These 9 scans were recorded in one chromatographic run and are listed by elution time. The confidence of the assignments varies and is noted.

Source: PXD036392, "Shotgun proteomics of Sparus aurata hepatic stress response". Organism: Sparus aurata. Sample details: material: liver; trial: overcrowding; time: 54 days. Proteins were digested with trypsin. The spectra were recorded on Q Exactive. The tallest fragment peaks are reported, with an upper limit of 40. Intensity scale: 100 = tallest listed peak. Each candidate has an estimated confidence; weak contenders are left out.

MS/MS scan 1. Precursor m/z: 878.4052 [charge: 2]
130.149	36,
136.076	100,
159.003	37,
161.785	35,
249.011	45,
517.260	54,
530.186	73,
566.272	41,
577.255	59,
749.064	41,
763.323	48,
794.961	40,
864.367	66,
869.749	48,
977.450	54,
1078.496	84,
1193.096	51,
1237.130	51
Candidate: QDGYTITLTADNSGN(+0.98)GK 0.65; or QDGYTITLTADN(+0.98)SGNGK 0.20; or other 0.15
Too few site-determining ions to place the modification firmly.
Taxon: Sparus aurata
Ions assigned, assuming the first: 136.076: Y immonium; 577.255: y6; 763.323: y8; 864.367: y9; 977.450: y10; 1078.496: y11

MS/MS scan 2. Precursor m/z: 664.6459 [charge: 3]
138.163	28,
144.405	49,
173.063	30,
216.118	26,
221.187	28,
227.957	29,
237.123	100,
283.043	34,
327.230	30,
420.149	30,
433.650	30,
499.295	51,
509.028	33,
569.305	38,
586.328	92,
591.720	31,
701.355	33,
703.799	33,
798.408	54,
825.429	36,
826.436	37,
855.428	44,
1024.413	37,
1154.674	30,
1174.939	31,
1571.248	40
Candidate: LLMDLDISM(+15.99)RTVDC(+57.02)FF 0.40; or other 0.60
Ions assigned: 586.328: b5; 701.355: b6; 703.799: y11++

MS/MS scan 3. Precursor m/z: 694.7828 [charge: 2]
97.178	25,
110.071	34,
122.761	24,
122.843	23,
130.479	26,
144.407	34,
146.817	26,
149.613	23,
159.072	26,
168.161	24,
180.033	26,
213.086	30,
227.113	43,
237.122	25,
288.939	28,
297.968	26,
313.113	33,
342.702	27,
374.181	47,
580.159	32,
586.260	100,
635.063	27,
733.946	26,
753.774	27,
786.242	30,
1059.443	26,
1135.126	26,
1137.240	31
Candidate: DNTEDDIPDFHA 0.80; or other 0.20
Ions assigned: 110.071: H immonium; 227.113: y2; 313.113: b3-H2O; 374.181: y3; 586.260: y5

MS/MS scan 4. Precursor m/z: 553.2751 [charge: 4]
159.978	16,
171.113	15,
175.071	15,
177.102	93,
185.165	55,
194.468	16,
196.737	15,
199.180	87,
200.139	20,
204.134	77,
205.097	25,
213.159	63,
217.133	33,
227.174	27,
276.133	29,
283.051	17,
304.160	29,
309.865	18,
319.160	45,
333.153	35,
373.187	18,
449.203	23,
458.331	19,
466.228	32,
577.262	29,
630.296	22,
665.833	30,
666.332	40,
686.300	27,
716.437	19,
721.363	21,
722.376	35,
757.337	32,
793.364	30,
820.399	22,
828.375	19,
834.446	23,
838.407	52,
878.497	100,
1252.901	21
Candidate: GFQVAPEHHNAAIPFQFN(+0.98)GK 0.90
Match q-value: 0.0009 | Taxon: Sparus aurata
Ions assigned: 177.102: a2; 204.134: y2; 205.097: b2; 319.160: y3; 333.153: b3; 373.187: int. PFQ; 449.203: y4-NH3; 466.228: y4; 577.262: y5-NH3; 630.296: b12++; 686.300: int. PEHHNA; 838.407: y7

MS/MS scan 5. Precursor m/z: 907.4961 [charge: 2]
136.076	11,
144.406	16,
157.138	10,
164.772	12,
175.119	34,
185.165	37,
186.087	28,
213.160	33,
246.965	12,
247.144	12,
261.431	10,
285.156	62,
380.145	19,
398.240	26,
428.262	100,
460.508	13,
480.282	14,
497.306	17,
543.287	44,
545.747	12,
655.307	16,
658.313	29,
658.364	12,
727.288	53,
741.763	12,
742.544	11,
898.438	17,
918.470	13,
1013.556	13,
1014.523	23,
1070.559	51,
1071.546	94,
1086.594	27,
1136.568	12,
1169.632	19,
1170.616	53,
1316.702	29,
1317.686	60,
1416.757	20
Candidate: LVGQVFVGGSVIN(+0.98)DGPVR 0.99
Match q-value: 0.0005 | Taxon: Sparus aurata
Ions assigned: 175.119: y1; 185.165: a2; 186.087: int. GQ; 213.160: b2; 247.144: int. VF; 285.156: int. VGQ; 398.240: b4; 428.262: y4; 480.282: b5-NH3; 497.306: b5; 543.287: y5; 658.313: y6; 1014.523: y10; 1071.546: y11; 1170.616: y12; 1317.686: y13; 1416.757: y14

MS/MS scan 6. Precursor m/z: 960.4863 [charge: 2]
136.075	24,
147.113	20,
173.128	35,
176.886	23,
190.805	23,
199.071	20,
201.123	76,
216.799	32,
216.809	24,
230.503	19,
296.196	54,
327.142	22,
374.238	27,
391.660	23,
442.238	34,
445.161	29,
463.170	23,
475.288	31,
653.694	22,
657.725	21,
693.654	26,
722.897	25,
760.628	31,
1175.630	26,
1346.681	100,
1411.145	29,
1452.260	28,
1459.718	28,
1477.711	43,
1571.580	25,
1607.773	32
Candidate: ISIEMN(+0.98)GTLEDQLTNLK 0.85; or ISIEMNGTLEDQ(+0.98)LTNLK 0.05
Too few site-determining ions to place the modification firmly.
Taxon: Sparus aurata
Ions assigned, assuming the first: 147.113: y1; 173.128: a2; 201.123: b2; 296.196: b3-H2O; 374.238: y3; 475.288: y4; 1346.681: y12; 1459.718: y13-H2O; 1477.711: y13

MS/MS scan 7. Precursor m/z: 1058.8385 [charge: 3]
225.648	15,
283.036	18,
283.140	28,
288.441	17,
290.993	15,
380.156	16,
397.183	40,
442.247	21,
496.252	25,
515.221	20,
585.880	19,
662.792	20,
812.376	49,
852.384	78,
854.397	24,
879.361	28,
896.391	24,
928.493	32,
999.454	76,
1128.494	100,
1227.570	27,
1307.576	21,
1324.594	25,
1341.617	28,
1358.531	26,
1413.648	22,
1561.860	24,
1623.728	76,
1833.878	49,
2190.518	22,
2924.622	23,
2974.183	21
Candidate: YAFSANNQPTM(+15.99)VPIPNANVEFGTATEMSR via the M+1 peak 0.55; or YAFSANNQP(+15.99)TMVPIPNANVEFGTATEMSR via the M+1 peak 0.20; or YAFSANNQPTMVP(+15.99)IPNANVEFGTATEMSR via the M+1 peak 0.15
Too few site-determining ions to place the modification firmly.
Taxon: Sparus aurata
Ions assigned, assuming the first: 283.140: int. PNA; 397.183: int. PNAN; 496.252: int. PNANV; 662.792: y12-NH3++; 812.376: y15++; 852.384: y8; 879.361: b8-NH3; 896.391: b8; 999.454: y9; 1128.494: y10; 1227.570: y11; 1324.594: y12-NH3; 1341.617: y12; 1623.728: y15; 1833.878: y17

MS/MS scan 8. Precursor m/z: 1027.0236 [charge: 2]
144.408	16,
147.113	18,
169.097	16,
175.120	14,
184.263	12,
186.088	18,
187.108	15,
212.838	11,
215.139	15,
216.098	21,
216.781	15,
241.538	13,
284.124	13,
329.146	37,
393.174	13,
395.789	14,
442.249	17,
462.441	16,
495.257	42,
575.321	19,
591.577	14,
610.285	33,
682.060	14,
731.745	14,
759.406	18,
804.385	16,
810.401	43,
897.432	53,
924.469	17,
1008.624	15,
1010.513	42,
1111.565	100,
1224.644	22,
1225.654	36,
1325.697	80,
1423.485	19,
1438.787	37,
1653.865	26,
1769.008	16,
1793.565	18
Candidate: VN(+0.98)NANTLTITLSSLDFNSK 0.65; or VNN(+0.98)ANTLTITLSSLDFNSK 0.25
Taxon: Sparus aurata
Ions assigned, assuming the first: 147.113: y1; 186.088: int. NA; 187.108: a2; 215.139: int. TL; 216.098: int. NT; 329.146: b3; 495.257: y4; 610.285: y5; 810.401: y7; 897.432: y8; 1010.513: y9; 1111.565: y10; 1224.644: y11; 1225.654: b12-H2O; 1325.697: y12; 1438.787: y13; 1653.865: y15

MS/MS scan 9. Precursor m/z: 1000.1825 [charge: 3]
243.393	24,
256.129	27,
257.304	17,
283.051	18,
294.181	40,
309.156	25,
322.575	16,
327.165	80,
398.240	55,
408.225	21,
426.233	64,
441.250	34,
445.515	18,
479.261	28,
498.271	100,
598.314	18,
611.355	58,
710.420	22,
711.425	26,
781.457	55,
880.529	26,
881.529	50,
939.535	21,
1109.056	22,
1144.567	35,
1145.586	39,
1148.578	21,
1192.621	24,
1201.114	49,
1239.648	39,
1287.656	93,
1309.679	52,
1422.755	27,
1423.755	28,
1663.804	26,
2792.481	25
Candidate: TGPAVATLAGVSEAESLIADNEVAVIGFFK, carrying a sodium ion in place of a proton (+21.982 Da) at an undetermined site 0.90
Taxon: Sparus aurata
Ions assigned: 256.129: b3; 294.181: y2; 309.156: b4-H2O; 327.165: b4; 398.240: a5; 408.225: b5-H2O; 426.233: b5; 441.250: y3; 479.261: b6-H2O; 498.271: y4; 598.314: b7; 611.355: y5; 710.420: y6; 781.457: y7; 880.529: y8; 1109.056: y21++; 1144.567: y22++; 1201.114: y23++; 1309.679: y12; 1422.755: y13; 1423.755: y13 iso1